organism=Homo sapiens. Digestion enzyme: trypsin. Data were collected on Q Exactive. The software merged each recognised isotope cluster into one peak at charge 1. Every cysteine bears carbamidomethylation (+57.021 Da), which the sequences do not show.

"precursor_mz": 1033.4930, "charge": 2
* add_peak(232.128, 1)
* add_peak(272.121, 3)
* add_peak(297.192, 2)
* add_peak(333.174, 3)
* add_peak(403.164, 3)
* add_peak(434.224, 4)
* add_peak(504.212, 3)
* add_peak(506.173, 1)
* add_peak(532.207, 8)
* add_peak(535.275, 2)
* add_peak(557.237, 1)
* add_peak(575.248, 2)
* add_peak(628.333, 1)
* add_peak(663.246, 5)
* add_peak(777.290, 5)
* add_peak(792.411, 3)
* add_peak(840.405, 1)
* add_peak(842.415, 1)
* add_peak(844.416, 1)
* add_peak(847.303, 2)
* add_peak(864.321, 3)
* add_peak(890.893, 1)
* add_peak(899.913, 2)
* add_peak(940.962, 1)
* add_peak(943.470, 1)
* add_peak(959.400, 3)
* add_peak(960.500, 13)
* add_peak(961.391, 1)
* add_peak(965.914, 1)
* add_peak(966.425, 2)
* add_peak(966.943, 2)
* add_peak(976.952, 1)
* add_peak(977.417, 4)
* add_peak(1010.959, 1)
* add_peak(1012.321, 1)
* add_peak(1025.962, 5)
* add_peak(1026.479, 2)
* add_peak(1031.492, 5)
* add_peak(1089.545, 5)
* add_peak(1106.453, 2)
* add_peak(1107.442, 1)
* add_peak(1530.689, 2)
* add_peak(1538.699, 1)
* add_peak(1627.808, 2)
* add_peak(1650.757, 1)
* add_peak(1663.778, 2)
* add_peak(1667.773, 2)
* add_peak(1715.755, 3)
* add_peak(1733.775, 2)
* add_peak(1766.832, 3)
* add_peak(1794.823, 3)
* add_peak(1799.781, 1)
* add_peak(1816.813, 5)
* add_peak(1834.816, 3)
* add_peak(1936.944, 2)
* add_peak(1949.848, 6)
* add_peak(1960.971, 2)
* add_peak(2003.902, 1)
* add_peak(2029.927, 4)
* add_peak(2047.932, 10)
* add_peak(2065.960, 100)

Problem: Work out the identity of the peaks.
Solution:
  232.13 y2
  272.12 b3
  297.19 int. PAK
  333.17 y3
  403.16 b4
  434.22 y4
  504.21 a5
  506.17 int. MEMN
  532.21 b5
  535.28 y5
  628.33 int. PAKETT
  663.25 b6
  777.29 b7
  792.41 y7
  847.30 b8-NH3
  864.32 b8
  943.47 y9-NH3
  959.40 b9-H2O
  960.50 y9
  966.43 b18-NH3++
  966.94 y18-H2O++
  977.42 b9
  1089.55 y10
  1106.45 b10
  1663.78 y15
  1715.76 b16-H2O
  1733.78 b16
  1794.82 y16
  1816.81 b17-H2O
  1834.82 b17

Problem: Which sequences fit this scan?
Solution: DGVMEMNSIEPAKETTTNV [90%]

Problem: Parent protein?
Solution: Solute carrier family 2, facilitated glucose transporter member 3 (SLC2A3, P11169), residues 478 to 496.

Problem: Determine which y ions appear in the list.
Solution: y2, y3, y4, y5, y7, y9, y10, y15 and y16.

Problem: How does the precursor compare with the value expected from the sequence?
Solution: Using the theoretical m/z of 1033.4745, one obtains an error of +17.9 ppm.